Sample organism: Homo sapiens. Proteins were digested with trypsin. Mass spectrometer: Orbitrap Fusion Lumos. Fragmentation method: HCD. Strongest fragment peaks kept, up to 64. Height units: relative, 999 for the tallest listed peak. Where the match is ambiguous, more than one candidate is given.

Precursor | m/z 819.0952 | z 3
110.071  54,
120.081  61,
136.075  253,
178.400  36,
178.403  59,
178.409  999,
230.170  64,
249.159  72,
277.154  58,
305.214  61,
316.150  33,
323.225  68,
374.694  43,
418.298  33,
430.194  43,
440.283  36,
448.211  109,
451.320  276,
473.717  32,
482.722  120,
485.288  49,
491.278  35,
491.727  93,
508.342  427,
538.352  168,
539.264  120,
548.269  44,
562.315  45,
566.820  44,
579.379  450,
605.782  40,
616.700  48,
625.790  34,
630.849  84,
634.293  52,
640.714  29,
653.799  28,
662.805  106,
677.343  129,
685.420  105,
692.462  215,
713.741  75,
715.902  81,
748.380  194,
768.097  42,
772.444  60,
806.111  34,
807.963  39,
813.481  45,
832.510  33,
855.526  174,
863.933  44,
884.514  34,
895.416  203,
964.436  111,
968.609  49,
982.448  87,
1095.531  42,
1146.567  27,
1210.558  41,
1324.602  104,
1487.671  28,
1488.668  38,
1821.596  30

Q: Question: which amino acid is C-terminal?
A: Lysine, i.e. K.

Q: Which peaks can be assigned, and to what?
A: 579.379 [y(3)] | 508.342 [y(2)] | 451.320 [y(1)] | 136.075 [imm. Y] | 692.462 [y(4)] | 895.416 [b(6)] | 748.380 [b(5)] | 855.526 [y(5)] | 677.343 [b(4)] | 964.436 [b(7)-H2O] | 1324.602 [b(11)] | 982.448 [b(7)] | 249.159 [YL-CO internal] | 305.214 [whole tag] | 277.154 [YL internal] | 968.609 [y(6)] | 562.315 [b(3)] | 1095.531 [b(8)] | 1210.558 [b(9)] | 1488.668 [b(12)+i] | 491.278 [b(2)] | 316.150 [SLD internal] | 1487.671 [b(12)] | 1146.567 [b(9)-CH4SO]

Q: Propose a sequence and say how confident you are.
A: {"[TMTpro]-GEADAM[Oxidation]SLDGGYLYIAGK[TMTpro]": "99%"}

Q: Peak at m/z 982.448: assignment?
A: Ion b(7) is the peak at m/z 982.448: the first 7 residues (GEADAMS), charge 1+.

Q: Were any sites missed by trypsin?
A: Zero missed sites.

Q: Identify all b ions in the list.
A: b2, b3, b4, b5, b6, b7, b8, b9, b11 and b12.

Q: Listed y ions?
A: y1, y2, y3, y4, y5 and y6.